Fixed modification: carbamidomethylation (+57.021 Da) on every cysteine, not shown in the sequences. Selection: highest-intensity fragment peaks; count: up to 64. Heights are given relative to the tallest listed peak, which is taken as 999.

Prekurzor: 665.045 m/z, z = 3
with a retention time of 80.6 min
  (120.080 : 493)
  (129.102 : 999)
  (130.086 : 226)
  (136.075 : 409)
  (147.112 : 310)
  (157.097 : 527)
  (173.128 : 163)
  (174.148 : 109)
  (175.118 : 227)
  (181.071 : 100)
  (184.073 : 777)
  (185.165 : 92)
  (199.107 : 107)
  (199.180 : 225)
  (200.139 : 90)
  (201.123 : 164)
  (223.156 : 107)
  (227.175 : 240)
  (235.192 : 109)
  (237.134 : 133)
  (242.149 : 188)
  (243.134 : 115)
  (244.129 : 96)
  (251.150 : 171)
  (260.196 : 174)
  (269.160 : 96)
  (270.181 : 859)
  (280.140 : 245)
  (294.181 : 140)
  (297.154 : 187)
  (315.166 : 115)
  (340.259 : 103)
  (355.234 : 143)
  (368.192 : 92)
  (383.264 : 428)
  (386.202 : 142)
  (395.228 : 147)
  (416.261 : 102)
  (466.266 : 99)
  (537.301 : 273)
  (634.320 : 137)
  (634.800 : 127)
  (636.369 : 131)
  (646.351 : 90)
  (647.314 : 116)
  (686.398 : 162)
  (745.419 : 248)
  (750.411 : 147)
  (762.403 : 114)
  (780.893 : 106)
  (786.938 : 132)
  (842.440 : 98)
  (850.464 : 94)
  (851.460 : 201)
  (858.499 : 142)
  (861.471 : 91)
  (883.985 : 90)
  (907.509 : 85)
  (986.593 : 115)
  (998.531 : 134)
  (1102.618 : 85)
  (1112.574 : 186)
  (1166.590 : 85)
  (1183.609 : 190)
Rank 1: [Carbamyl]-ILIIGGSIANFTNVAATFK
Probability correct: 0.99
Mods: carbamylation on the N-terminus
Theoretical neutral mass: 1992.1044 Da
Intensity explained: 57%
Backbone bonds with an ion: 14 of 18
Order not fixed by the main ion series: I4-I8
Ions assigned: 147.11 -> y1, 294.18 -> y2, 395.23 -> y3, 466.27 -> y4, 537.30 -> y5, 636.37 -> y6, 750.41 -> y7, 851.46 -> y8, 998.53 -> y9, 1112.57 -> y10, 1183.61 -> y11, 157.10 -> b1, 270.18 -> b2, 383.26 -> b3, 130.09 -> y1-NH3, 1166.59 -> y11-NH3, 129.10 -> a1, 173.13 -> internal SI-CO, 199.18 -> internal LI-CO, 201.12 -> internal SI, 227.18 -> internal LI, 242.15 -> internal VAA, 244.13 -> internal AAT, 297.15 -> internal TNV-H2O, 315.17 -> internal TNV, 340.26 -> internal LII, 386.20 -> internal SIAN, 120.08 -> immonium F

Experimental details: The sample originates from Homo sapiens. The sample: clinical group: histologically normal; time: fetal; material: testis; extract: basic reversed-phase peptide fractionation; method: basic reversed-phase fractionation, LTQ Orbitrap Elite; fraction: 08. Digestion: trypsin. Fragmentation was done with HCD.